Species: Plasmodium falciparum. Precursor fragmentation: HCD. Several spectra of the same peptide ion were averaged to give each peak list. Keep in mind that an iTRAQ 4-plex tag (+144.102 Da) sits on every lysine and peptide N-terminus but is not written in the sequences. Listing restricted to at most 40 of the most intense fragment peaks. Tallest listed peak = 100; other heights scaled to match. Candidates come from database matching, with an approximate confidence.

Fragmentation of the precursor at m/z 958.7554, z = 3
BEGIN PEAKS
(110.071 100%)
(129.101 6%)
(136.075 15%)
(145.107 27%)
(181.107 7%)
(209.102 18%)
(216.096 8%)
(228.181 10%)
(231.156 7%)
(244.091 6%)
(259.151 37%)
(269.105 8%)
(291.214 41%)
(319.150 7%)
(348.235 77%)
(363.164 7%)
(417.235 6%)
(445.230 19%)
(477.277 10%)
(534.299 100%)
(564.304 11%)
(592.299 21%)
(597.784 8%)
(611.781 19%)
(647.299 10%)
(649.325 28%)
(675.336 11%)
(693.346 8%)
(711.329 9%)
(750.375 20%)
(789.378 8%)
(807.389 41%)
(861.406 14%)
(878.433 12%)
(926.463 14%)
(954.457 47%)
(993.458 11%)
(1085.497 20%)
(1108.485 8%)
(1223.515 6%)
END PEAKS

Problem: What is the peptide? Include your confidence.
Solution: NWFTNFMHAQTEDDDQTDGEGK
Chance of being right: 0.99
Other possibilities: none

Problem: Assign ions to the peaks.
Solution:
y1	291.214
y2	348.235
y3	477.277
y4	534.299
y5	649.325
y6	750.375
y7	878.433
y8	993.458
y9	1108.485
y10	1223.515
b1	259.151
b2	445.230
b3	592.299
b4	693.346
b5	807.389
b6	954.457
b7	1085.497
b8^2	611.781
b9^2	647.299
b10^2	711.329
y7-17	861.406
b4-18	675.336
b5-18	789.378
a1	231.156
a2	417.235
a3	564.304
a6	926.463
int. HA-28	181.107
int. HA	209.102
int. TN	216.096
int. DQ	244.091
int. MH	269.105
int. FTN	363.164
H immonium	110.071
whole tag	145.107

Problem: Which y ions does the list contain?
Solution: y1, y2, y3, y4, y5, y6, y7, y8, y9 and y10.